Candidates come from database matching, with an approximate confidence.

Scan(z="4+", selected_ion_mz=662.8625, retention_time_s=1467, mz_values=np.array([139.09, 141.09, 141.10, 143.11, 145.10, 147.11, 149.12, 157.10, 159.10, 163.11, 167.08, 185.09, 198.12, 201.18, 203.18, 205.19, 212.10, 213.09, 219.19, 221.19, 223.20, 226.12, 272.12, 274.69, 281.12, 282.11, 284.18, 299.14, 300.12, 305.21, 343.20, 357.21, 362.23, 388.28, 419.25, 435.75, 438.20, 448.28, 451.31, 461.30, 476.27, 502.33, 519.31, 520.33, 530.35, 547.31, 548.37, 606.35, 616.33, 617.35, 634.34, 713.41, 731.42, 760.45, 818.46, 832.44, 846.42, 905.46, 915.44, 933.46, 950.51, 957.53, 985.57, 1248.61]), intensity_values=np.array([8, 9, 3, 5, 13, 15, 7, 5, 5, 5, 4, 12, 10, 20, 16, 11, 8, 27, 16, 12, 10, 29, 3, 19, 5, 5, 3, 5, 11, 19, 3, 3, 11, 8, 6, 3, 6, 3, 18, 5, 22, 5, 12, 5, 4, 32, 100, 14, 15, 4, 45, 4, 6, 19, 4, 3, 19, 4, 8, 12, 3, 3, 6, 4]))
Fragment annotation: 157.10 -> internal SP-CO, 167.08 -> internal SP-H2O, 185.09 -> internal SP, 198.12 -> internal PQ-CO, 212.10 -> internal PN, 213.09 -> internal PD, 226.12 -> internal PQ, 274.69 -> y2 2+, 281.12 -> internal SPN-H2O, 299.14 -> internal SPN, 300.12 -> internal SPD, 305.21 -> tag ion, 362.23 -> b1, 419.25 -> b2, 435.75 -> y5-H2O 2+, 438.20 -> internal PQPD, 448.28 -> a3, 451.31 -> y1, 476.27 -> b3, 519.31 -> a4, 530.35 -> y2-H2O, 547.31 -> b4, 548.37 -> y2, 606.35 -> a5, 616.33 -> b5-H2O, 634.34 -> b5, 760.45 -> y4, 832.44 -> b12 2+, 846.42 -> b7, 905.46 -> a8, 915.44 -> b8-H2O, 933.46 -> b8, 950.51 -> y12-H2O 2+, 985.57 -> y6
Call: [iTRAQ8plex]-GGGASPDSPNSK[iTRAQ8plex]PQPDPK[iTRAQ8plex]
Estimated confidence: high
Modifications: an iTRAQ 8-plex tag on the N-terminus, an iTRAQ 8-plex tag on K12 and an iTRAQ 8-plex tag on K18; Molecular formula: C93[13C]21H186N31[15N]3O37; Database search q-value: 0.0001; Measured neutral mass: 2647.421 Da; Stretches of unproven order: P6-D7, P9-K12, P13-Q14, P15-D16

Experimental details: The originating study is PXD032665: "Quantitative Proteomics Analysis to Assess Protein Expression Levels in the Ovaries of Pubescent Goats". Taxonomy: Capra hircus. The peptides result from digestion with trypsin. Measurements were performed with Q Exactive HF as the instrument.